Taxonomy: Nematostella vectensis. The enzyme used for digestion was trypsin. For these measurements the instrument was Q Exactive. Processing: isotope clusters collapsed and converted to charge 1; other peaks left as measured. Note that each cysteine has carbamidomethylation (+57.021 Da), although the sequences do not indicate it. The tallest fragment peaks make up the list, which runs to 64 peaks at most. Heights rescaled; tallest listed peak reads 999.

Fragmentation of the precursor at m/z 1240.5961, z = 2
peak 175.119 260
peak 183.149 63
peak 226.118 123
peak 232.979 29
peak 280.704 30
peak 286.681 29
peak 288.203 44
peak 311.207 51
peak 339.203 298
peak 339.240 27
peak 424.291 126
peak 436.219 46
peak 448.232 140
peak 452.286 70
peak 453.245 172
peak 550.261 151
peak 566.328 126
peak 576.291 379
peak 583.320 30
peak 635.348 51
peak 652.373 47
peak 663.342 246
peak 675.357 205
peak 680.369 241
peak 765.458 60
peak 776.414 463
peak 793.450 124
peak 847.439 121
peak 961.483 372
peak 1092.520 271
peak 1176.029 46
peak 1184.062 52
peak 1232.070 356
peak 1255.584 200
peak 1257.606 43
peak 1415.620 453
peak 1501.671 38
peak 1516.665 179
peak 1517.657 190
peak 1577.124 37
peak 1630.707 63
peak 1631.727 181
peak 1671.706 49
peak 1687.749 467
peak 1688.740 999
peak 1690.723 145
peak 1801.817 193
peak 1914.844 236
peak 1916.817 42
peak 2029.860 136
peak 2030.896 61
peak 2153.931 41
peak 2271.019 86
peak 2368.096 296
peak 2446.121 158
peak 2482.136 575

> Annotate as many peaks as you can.
175.12 (y1 +R); 288.20 (y2 +L); 448.23 (y3 +C); 576.29 (y4 +Q); 675.36 (y5 +V); 776.41 (y6 +T); 847.44 (y7 +A); 961.48 (y8 +N); 1092.52 (y9 +M); 1255.58 (y10 +Y); 1415.62 (y11 +C); 1516.67 (y12 +T); 1630.71 (y13 +N); 1687.75 (y14 +G); 1914.84 (y16 +NL); 1184.06 (y21++); 339.20 (b4); 452.29 (b5 +L); 566.33 (b6 +N); 680.37 (b7 +N); 793.45 (b8 +L); 663.34 (b7-NH3); 1501.67 (b14-H2O); 183.15 (a2); 311.21 (a4); 424.29 (a5); 652.37 (a7); 765.46 (a8); 1232.07 (parent-NH3++); 226.12 (internal PAG); 453.25 (internal PAGLN); 1517.66 (y12 M+1)

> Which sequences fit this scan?
LPAGLNNLGNTCYMNATVQCLR
Certainty: confident, 99%